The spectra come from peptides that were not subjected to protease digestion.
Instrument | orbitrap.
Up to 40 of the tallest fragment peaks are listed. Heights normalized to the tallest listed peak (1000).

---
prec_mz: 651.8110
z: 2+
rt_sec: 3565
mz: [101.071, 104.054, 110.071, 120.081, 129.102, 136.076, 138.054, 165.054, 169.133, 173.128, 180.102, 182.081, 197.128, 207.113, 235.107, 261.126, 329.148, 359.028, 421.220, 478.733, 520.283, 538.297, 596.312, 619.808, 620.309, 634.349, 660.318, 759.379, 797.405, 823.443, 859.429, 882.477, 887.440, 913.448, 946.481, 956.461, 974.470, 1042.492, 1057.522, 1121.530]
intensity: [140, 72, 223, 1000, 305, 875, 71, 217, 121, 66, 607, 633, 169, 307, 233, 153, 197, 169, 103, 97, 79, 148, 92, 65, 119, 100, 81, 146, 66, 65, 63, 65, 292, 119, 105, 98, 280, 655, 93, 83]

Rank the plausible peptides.
LM[Oxidation]ENRVQSFY
Reliability: 99%

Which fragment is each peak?
imm(Q) = 101.07, imm(M) = 104.05, imm(F) = 120.08, imm(Y) = 136.08, y1 = 182.08, b2-CH4SO = 197.13, internal SF-CO = 207.11, internal SF = 235.11, b2 = 261.13, y2 = 329.15, b8-H2O(2+) = 478.73, b5-CH4SO = 596.31, precursor-CH4SO(2+) = 619.81, b5 = 660.32, b6 = 759.38, b7-CH4SO = 823.44, b7 = 887.44, y7 = 913.45, b8-H2O = 956.46, b8 = 974.47, y8 = 1042.49, b9 = 1121.53

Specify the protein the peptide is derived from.
CST complex subunit STN1 (STN1, Q9H668), residues 216 to 225.

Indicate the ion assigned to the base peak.
The signal at m/z 120.081 corresponds to imm(F), namely the immonium ion of phenylalanine.

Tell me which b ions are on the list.
b2, b5, b6, b7, b8 and b9.